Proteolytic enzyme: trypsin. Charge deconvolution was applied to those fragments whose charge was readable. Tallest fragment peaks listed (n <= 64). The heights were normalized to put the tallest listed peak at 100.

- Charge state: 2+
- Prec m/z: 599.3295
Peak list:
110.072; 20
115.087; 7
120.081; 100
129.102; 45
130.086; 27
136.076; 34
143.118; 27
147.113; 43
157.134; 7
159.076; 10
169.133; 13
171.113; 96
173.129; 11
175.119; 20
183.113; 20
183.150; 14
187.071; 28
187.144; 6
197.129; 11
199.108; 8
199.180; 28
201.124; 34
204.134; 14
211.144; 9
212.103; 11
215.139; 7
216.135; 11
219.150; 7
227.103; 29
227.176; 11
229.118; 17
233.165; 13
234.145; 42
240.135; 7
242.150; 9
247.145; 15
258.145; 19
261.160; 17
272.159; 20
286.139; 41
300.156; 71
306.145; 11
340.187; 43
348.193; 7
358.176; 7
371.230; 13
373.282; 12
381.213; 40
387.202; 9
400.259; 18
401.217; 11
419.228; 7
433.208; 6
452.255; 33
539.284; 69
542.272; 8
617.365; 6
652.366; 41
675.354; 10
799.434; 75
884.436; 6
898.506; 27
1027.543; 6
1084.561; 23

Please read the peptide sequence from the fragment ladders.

The neutral mass of the precursor (m/z 599.3295, 2+) is 1196.644 Da.

The y series goes from the C-terminus, and its starting value is water plus a proton (19.018):
y1 147.113: +128.095 = K
y2 234.145: +87.032 = S
y3 381.213: +147.068 = F
y4 452.255: +71.042 = A
y5 539.284: +87.029 = S
y6 652.366: +113.082 = L/I
y7 799.434: +147.068 = F
y8 898.506: +99.072 = V
y9 1027.543: +129.037 = E
y10 1084.561: +57.018 = G
End of the y ladder to MH+: 113.09 = L/I

For the b series, read from the N-terminus and start from a proton (1.007):
b2 171.113: +170.106 = a gap (could be A + V, or G + L/I, in either order)
b3 300.156: +129.043 = E

The peptide that matches is IGEVFLSAFSK, with a calculated mass of 1196.644 Da. The steps do not tell L from I, so the letters chosen there are not shown by the ladders.

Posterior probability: 0.99
Peak annotations: F immonium = 120.081, y1-H2O = 129.102, y1-NH3 = 130.086, a2 = 143.118, y1 = 147.113, int(SA) = 159.076, b2 = 171.113, int(LS-CO) = 173.129, int(LS-H2O) = 183.113, int(GE) = 187.071, int(LS) = 201.124, y2-H2O = 216.135, int(VF-CO) = 219.150, int(EV) = 229.118, int(FL-CO) = 233.165, y2 = 234.145, int(VF) = 247.145, int(FL) = 261.160, a3 = 272.159, int(GEV) = 286.139, b3 = 300.156, int(SAF) = 306.145, int(FLS) = 348.193, y3 = 381.213, int(FLSA) = 419.228, int(GEVF) = 433.208, y4 = 452.255, y5 = 539.284, y6 = 652.366, y7 = 799.434, y8 = 898.506, y9 = 1027.543, y10 = 1084.561